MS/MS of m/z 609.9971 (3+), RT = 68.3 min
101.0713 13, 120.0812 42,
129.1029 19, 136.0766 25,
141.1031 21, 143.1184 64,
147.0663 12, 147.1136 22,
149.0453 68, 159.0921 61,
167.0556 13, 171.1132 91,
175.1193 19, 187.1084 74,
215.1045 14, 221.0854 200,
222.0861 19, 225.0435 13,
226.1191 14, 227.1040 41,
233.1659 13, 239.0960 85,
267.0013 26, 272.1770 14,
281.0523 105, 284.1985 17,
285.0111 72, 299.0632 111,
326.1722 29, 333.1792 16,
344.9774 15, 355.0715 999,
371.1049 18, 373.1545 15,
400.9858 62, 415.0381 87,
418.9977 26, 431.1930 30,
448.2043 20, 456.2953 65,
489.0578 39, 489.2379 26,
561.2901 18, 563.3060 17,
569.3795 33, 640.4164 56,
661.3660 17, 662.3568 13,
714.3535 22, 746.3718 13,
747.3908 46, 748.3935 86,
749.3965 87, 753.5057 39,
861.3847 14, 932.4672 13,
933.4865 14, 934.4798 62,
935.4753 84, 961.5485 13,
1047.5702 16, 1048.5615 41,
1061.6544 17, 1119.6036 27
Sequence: DVPEVYPQM[Oxidation]LALPIAR - very likely
Elemental formula: C83H134N20O24S
Monoisotopic mass: 1826.9601 Da
Explained intensity: 10%
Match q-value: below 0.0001
Protein: Lon protease homolog, mitochondrial (PIM1, P36775)
Location: 174-189
Protein's organism: Saccharomyces cerevisiae
Stretches of unproven order: D1-V2, P3-M9, P13-A15
Matched peaks: 101.0713 = imm(Q); 136.0766 = imm(Y); 175.1193 = y1; 187.1084 = a2; 215.1045 = b2; 456.2953 = y4; 569.3795 = y5; 640.4164 = y6; 753.5057 = y7; 1061.6544 = y10-CH4SO
Probable co-eluting peptide: VALWSVLDADK (2+, m/z 608.83): 147.1136 = y1; 171.1132 = b2; 284.1985 = b3; 333.1792 = y3; 448.2043 = y4; 561.2901 = y5; 747.3908 = y7

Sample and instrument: The material is from Saccharomyces cerevisiae. Conditions of this sample: material: mitochondria; genotype: wild type; method: Orbitrap Exploris 480, DDA positive mode. Peptides were produced with trypsin as the protease. Fragmentation was done with HCD.